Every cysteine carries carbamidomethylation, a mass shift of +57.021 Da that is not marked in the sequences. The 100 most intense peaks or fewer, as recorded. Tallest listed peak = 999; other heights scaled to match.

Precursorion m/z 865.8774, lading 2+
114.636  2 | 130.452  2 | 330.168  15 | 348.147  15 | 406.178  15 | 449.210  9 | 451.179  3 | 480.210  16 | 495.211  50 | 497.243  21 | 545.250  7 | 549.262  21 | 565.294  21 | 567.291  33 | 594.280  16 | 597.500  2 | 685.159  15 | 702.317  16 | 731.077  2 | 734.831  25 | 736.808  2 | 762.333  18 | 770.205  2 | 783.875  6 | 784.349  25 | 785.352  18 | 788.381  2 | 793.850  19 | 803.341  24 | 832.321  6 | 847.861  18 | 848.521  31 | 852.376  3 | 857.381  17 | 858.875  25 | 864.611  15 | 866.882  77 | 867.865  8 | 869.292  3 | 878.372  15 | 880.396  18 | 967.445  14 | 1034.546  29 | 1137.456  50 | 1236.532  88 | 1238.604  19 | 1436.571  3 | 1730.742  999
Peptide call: YTTEVNGNCEQCKK 0.60
Ions assigned: 495.211 b4, 594.280 b5, 784.349 y13^2+, 852.376 y6

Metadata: Sample organism: Flavobacterium johnsoniae. Digestion: trypsin. Data were collected on timsTOF Pro.